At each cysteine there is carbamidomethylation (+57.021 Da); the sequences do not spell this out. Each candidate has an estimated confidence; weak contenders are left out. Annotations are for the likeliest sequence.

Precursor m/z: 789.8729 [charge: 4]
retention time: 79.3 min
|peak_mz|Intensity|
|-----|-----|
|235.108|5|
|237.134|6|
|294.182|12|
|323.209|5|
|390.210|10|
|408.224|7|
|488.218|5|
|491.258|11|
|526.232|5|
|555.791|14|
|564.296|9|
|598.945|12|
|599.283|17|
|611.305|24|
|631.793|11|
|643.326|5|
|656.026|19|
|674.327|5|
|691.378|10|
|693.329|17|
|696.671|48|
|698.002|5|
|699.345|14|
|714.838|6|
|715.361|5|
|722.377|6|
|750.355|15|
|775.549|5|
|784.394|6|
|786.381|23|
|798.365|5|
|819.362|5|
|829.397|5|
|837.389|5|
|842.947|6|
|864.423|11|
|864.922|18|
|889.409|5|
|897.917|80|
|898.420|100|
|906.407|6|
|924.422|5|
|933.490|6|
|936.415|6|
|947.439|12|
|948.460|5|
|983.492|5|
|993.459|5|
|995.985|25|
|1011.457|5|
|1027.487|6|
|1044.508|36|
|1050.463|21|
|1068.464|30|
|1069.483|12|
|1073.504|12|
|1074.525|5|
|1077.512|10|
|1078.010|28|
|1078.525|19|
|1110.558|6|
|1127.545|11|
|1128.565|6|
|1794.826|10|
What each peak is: 237.134 b2, 294.182 internal-PPV, 408.224 y4, 526.232 b12-NH3^2, 564.296 b6, 598.945 y16^3, 599.283 y16^3 isotope, 631.793 b14^2, 674.327 y6, 693.329 b7, 696.671 y19^3, 750.355 b8, 819.362 b9-H2O, 837.389 b9, 889.409 y16-NH3^2, 897.917 y16^2, 898.420 y16^2 isotope, 906.407 b10-H2O, 924.422 b10, 936.415 y8, 947.439 y17^2, 995.985 y18^2, 1011.457 b11, 1044.508 y19^2, 1050.463 b12-H2O, 1068.464 b12, 1110.558 b23^2, 1794.826 y16
Top candidate: VHGAQAEGSSSGPPVPGSLNYNIMMHEGFGK with an M+1 precursor
Confidence in the match: 90%
Lower-ranked matches: none in contention
Modifications: none
Molecular formula: C136H207N39O44S2
Share of listed intensity explained: 60%
Cleavages seen: 14 of 30

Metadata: The sample was prepared from Homo sapiens. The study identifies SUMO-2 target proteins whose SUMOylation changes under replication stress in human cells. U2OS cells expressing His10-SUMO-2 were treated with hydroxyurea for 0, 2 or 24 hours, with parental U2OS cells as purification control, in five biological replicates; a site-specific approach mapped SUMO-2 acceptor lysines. Sample details: strain: U2OS; treatment: untreated; time: 0 h; extract: His10-SUMO-2 conjugate purification (denaturing). Protease for the digest: trypsin. Fragmentation used: HCD.